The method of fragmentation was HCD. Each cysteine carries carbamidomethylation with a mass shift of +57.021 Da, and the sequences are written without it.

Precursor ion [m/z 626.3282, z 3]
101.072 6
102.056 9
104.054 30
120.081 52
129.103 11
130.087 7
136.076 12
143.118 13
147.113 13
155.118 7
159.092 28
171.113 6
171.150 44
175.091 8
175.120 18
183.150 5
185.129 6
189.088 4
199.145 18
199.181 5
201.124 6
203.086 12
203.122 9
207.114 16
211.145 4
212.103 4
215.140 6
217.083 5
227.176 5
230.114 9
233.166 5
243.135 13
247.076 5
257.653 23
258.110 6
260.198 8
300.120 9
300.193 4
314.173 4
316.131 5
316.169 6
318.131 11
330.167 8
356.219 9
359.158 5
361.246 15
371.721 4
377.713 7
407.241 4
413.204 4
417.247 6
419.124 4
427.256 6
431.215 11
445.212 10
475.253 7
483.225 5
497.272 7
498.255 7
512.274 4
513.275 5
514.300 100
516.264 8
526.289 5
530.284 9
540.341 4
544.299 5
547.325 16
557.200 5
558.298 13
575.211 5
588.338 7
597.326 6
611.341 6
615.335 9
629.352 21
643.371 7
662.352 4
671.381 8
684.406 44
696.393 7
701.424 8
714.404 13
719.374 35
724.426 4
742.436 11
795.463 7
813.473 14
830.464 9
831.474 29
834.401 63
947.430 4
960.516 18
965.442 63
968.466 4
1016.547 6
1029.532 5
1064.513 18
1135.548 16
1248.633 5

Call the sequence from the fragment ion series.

The precursor ion at m/z 626.3282 carries charge 3+, so its neutral mass is 1875.963 Da.

Take water plus a proton (19.018) as the start and read the y series from the C-terminus:
y1 147.113: +128.095 = K
y2 260.198: +113.085 = L/I
y3 361.246: +101.048 = T
y4 547.325: +186.079 = W
y5 662.352: +115.027 = D
y6 719.374: +57.022 = G
y7 834.401: +115.027 = D
y8 965.442: +131.041 = M
y9 1064.513: +99.071 = V
y10 1135.548: +71.035 = A
y11 1248.633: +113.085 = L/I
Beyond the last y ion, up to the whole peptide (MH+): 628.34 = unidentified residues

Starting from a proton (1.007), the b series reads from the N-terminus:
b2 199.145: +198.138 = a gap consistent with V + V
b3 300.193: +101.048 = T
b5 516.264: +216.071 = possibly D + T, or E + S (order not shown)
b6 629.352: +113.088 = L/I
b7 742.436: +113.084 = L/I
b8 813.473: +71.037 = A

Putting the steps together: (198.138 Da)T(216.071 Da)LLAVMDGDWTLK. This is not a full sequence. Read L as L or I.

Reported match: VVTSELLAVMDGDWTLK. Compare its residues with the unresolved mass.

198.138 = VV (calculated 198.137)
216.071 = SE (calculated 216.075)
The whole peptide comes to 1875.965 Da, against 1875.963 measured.

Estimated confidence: 99%
Explained peaks:
E immonium	102.056
M immonium	104.054
y1-H2O	129.103
y1-NH3	130.087
y1	147.113
W immonium	159.092
a2	171.150
b2	199.145
y2	260.198
internal-TSE-H2O	300.120
b3	300.193
internal-TSE	318.131
internal-SEL	330.167
internal-ELL	356.219
y3	361.246
internal-MDGD	419.124
internal-ELLA	427.256
internal-TSEL	431.215
y8^2	483.225
b5-H2O	498.255
b5	516.264
y4	547.325
b6-H2O	611.341
b6	629.352
y5	662.352
y6	719.374
b7-H2O	724.426
b7	742.436
b8-H2O	795.463
b8	813.473
y7	834.401
y8-H2O	947.430
y8	965.442
y9	1064.513
y10	1135.548
y11	1248.633